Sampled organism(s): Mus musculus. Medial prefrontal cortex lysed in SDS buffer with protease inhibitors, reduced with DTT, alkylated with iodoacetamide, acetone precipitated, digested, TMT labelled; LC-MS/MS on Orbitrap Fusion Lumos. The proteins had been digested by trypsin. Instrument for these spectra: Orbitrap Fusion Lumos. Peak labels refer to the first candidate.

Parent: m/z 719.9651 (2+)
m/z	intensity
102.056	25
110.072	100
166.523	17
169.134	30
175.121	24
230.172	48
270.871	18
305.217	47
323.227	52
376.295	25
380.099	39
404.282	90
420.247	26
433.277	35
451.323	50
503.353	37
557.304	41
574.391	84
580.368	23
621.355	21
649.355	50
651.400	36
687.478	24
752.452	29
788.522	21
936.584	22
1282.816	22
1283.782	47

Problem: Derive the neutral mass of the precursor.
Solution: Subtract 1.00728 from the m/z and multiply the result by 2: 1437.916 Da.

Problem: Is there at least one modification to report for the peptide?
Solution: Yes, report a TMTpro tag on the N-terminus and a TMTpro tag on K8.

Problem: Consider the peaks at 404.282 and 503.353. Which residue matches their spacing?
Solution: The residue matching the gap of 99.071 is valine (V), residue mass 99.068.

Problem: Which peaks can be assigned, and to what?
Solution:
y1 +K(+304.21)	451.32
y2 +E	580.37
y3 +A	651.40
y4 +T	752.45
y5 2+ +I	433.28
y6 +A	936.58
b1 +(+304.21)-V	404.28
b2 +V	503.35
b3 +A	574.39
b4 +I	687.48
b5 +T	788.52
a1	376.30
imm E	102.06
tag ion	305.22

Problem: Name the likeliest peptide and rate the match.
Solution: (+304.21)-VVAITAEK(+304.21), 99%

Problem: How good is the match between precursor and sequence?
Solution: The expected m/z is 719.9599, making the error +7.2 ppm.

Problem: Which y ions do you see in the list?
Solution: y1, y2, y3, y4, y5 and y6.